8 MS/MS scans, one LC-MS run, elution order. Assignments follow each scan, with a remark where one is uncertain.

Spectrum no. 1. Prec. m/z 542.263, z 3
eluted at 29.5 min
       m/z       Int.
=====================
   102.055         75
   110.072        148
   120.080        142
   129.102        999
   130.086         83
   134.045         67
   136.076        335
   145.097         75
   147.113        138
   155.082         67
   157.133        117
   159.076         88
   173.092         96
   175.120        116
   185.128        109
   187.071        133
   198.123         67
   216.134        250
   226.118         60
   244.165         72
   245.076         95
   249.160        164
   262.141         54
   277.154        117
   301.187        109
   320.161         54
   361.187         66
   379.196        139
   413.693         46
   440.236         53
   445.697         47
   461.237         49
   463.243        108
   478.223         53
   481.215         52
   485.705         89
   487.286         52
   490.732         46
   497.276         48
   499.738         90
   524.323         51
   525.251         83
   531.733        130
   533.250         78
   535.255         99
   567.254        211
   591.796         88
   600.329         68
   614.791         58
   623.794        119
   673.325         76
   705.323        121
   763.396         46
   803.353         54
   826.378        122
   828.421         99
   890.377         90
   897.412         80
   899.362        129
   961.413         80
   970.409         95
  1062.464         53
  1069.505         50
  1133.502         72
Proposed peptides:
- SKYLATASTM[Oxidation]DH[Carbamidomethyl]AR [0.70]
- anything else [0.30]
Matched peaks:
175.120: y1
440.236: y3
803.353: y6
890.377: y7
445.697: y7 2+
961.413: y8
481.215: y8 2+
1062.464: y9
531.733: y9 2+
1133.502: y10
567.254: y10 2+
623.794: y11 2+
705.323: y12 2+
216.134: b2
379.196: b3
826.378: y7-CH4SO
413.693: y7-CH4SO 2+
897.412: y8-CH4SO
499.738: y9-CH4SO 2+
1069.505: y10-CH4SO
535.255: y10-CH4SO 2+
591.796: y11-CH4SO 2+
614.791: y11-H2O 2+
673.325: y12-CH4SO 2+
198.123: b2-H2O
361.187: b3-H2O
110.072: immonium H
136.076: immonium Y

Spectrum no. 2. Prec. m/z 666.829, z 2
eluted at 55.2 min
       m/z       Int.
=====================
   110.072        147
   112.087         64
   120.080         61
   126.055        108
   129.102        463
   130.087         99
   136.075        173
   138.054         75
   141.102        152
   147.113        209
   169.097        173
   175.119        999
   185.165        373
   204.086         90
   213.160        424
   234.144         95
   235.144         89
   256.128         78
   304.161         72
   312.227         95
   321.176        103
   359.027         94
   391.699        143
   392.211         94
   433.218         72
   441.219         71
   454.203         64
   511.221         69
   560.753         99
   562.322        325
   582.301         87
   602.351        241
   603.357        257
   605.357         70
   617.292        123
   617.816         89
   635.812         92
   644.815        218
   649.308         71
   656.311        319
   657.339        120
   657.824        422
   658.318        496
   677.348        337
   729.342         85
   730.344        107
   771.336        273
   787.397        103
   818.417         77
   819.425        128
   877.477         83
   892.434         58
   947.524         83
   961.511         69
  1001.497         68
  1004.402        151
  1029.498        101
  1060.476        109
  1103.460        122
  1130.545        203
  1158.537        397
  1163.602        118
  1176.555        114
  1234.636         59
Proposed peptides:
- VLVLDDTNHER and a sodium ion in place of a proton (+21.982 Da), position not fixed by the fragments [0.90]
Matched peaks:
175.119: y1
304.161: y2
441.219: y3
656.311: y5
771.336: y6
511.221: y8 2+
560.753: y9 2+
617.292: y10 2+
213.160: b2
312.227: b3
562.322: b5
677.348: b6
892.434: b8
1029.498: b9
1158.537: b10
1004.402: y8-NH3
185.165: a2
1001.497: a9
1130.545: a10
657.824: precursor-H2O 2+
658.318: precursor-NH3 2+
110.072: immonium H
112.087: immonium R-NH3

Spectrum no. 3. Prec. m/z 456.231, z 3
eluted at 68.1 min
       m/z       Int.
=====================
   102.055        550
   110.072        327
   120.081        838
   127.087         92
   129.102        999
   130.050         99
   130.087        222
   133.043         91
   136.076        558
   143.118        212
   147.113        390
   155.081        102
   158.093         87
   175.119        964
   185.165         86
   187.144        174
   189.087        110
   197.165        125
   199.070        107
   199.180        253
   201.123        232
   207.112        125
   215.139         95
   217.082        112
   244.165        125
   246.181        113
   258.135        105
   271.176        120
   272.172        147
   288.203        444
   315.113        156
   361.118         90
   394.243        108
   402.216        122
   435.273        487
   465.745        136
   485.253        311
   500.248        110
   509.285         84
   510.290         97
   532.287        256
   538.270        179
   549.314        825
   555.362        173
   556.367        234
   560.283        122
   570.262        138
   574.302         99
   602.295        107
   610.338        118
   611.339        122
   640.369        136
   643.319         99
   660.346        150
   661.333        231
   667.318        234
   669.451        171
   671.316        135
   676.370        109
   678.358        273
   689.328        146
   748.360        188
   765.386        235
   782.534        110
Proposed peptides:
- KIC[Carbamidomethyl]T[Formyl]ASENFLR [0.45]
- KIC[Carbamidomethyl]TAS[Formyl]ENFLR [0.35]
- anything else [0.20]
The peaks do not settle the modification site.
Matched peaks (first sequence):
175.119: y1
288.203: y2
435.273: y3
549.314: y4
678.358: y5
765.386: y6
402.216: b3
602.295: b5
689.328: b6
158.093: y1-NH3
271.176: y2-NH3
532.287: y4-NH3
660.346: y5-H2O
661.333: y5-NH3
748.360: y6-NH3
671.316: b6-H2O
574.302: a5
361.118: internal C[Carbamidomethyl]T[Formyl]A
102.055: immonium E
120.081: immonium F
133.043: immonium C(cam)

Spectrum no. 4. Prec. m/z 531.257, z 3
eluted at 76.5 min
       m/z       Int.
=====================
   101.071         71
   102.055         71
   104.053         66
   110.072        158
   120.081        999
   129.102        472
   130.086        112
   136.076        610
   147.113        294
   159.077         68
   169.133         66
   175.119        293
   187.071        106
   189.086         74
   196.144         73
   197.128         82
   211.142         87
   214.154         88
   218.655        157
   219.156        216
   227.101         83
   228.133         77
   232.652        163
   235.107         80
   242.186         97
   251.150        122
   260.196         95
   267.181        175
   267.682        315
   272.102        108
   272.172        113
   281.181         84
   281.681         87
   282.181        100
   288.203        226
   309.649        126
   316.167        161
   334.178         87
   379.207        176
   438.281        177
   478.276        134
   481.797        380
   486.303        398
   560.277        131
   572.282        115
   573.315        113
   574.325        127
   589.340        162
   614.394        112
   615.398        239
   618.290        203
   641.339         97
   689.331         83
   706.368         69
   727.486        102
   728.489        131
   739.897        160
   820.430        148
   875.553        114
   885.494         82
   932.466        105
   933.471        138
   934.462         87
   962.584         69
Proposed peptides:
- LHQVYFDAPS[Formyl]C[Carbamidomethyl]VK [0.85]
- anything else [0.15]
Matched peaks:
147.113: y1
618.290: y5
309.649: y5 2+
689.331: y6
251.150: b2
379.207: b3
478.276: b4
641.339: b5
129.102: y1-H2O
130.086: y1-NH3
101.071: immonium Q
110.072: immonium H
120.081: immonium F
136.076: immonium Y

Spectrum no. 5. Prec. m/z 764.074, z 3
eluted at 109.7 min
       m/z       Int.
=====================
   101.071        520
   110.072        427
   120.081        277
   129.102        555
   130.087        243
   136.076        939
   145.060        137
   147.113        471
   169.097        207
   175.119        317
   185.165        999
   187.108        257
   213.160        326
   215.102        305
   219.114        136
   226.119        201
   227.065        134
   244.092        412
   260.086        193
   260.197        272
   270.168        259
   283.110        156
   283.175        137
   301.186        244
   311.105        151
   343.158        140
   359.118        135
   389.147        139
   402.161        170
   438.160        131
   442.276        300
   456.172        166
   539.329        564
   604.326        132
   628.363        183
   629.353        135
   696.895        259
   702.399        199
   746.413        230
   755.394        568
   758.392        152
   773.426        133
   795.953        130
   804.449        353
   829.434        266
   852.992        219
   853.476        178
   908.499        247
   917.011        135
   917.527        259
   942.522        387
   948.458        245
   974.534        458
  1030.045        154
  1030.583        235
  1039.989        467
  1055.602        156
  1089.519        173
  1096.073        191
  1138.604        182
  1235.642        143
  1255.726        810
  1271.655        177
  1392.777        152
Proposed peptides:
- VDQDQNVVHPQLLSLTS[Formyl]QLK [0.60]
- VDQDQNVVHPQLLSLT[Formyl]SQLK [0.30]
- anything else [0.10]
The peaks do not settle the modification site.
Matched peaks (first sequence):
147.113: y1
260.197: y2
604.326: y5
804.449: y7
917.527: y8
1255.726: y11
628.363: y11 2+
1392.777: y12
696.895: y12 2+
795.953: y14 2+
852.992: y15 2+
917.011: y16 2+
974.534: y17 2+
1096.073: y19 2+
215.102: b2
343.158: b3
129.102: y1-H2O
130.087: y1-NH3
908.499: y16-NH3 2+
1030.045: y18-NH3 2+
187.108: a2
758.392: precursor-NH3 3+
359.118: internal DQD
101.071: immonium Q
110.072: immonium H

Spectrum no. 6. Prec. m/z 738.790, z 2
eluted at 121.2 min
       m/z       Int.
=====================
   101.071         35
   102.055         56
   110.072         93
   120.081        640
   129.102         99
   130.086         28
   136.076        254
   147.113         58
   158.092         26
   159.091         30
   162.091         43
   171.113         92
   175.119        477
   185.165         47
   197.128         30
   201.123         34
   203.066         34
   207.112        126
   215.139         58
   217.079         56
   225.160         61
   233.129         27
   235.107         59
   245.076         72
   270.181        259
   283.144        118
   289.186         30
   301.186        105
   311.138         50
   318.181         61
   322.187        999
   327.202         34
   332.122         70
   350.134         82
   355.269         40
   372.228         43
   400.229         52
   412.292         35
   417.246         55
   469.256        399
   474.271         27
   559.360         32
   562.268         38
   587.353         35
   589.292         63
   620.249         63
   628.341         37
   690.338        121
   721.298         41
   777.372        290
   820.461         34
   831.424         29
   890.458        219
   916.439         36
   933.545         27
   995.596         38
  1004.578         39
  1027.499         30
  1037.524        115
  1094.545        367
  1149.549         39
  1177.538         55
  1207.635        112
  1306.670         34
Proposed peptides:
- FSDEGGYTC[Trioxidation]FFR [0.90]
Matched peaks:
175.119: y1
322.187: y2
469.256: y3
620.249: y4
721.298: y5
235.107: b2
350.134: b3
158.092: y1-NH3
332.122: b3-H2O
207.112: a2
203.066: internal SD
245.076: internal DE
102.055: immonium E
120.081: immonium F
136.076: immonium Y

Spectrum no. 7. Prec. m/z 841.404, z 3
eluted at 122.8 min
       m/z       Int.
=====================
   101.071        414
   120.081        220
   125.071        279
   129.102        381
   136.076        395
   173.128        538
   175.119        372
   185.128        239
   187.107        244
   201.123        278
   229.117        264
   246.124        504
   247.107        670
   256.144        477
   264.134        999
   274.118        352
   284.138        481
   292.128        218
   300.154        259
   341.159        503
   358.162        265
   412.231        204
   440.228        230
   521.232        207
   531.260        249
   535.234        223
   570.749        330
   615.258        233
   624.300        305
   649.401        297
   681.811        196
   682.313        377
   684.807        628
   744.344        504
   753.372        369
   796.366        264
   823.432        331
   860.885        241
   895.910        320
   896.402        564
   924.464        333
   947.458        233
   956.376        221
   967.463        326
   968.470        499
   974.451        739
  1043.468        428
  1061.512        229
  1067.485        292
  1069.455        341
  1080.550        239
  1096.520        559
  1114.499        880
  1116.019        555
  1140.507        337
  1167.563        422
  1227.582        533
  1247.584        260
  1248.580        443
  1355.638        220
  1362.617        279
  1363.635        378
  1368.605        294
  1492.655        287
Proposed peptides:
- [Formyl]-LSELDDRADALQAGASQFETSAAK [0.20]
- LS[Formyl]ELDDRADALQAGASQFETSAAK [0.15]
- anything else [0.65]
The peaks do not settle the modification site.
Matched peaks (first sequence):
753.372: y7
968.470: y9
1096.520: y11
1167.563: y12
229.117: b2
358.162: b3
1043.468: b9
1114.499: b10
1227.582: b11
1355.638: b12
129.102: y1-H2O
201.123: a2
300.154: internal DAL
101.071: immonium Q
120.081: immonium F

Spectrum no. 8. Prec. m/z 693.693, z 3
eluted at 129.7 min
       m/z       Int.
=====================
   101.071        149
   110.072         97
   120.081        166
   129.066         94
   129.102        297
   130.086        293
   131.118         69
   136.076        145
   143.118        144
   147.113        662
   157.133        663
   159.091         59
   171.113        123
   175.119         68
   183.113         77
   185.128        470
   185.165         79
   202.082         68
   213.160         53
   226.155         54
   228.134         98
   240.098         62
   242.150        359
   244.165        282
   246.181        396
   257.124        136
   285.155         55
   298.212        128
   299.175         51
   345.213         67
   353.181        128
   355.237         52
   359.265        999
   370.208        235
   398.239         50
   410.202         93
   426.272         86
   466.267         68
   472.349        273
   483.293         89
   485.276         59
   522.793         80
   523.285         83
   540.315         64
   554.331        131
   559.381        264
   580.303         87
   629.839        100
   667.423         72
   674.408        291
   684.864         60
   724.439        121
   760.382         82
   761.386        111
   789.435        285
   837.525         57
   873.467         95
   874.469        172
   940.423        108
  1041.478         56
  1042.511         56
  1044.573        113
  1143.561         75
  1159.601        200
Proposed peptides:
- AILQQLGLNSTC[Trioxidation]DDSILVK [0.90]
Matched peaks:
147.113: y1
246.181: y2
359.265: y3
472.349: y4
559.381: y5
674.408: y6
789.435: y7
940.423: y8
1041.478: y9
185.128: b2
298.212: b3
426.272: b4
554.331: b5
724.439: b7
837.525: b8
129.102: y1-H2O
130.086: y1-NH3
157.133: a2
143.118: internal LG-CO
171.113: internal LG
185.165: internal LV-CO
202.082: internal NS
213.160: internal LV
228.134: internal LN
242.150: internal LQ
257.124: internal QQ
285.155: internal GLN
355.237: internal ILQ
370.208: internal LQQ
398.239: internal LGLN
483.293: internal ILQQ
101.071: immonium Q

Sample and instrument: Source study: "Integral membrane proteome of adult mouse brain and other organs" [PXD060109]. This sample is of Mus musculus origin. Conditions of this sample: genotype: wild type; material: forebrain; extract: integral membrane fraction (carbonate-extracted); time: adult. The proteins underwent trypsin digestion.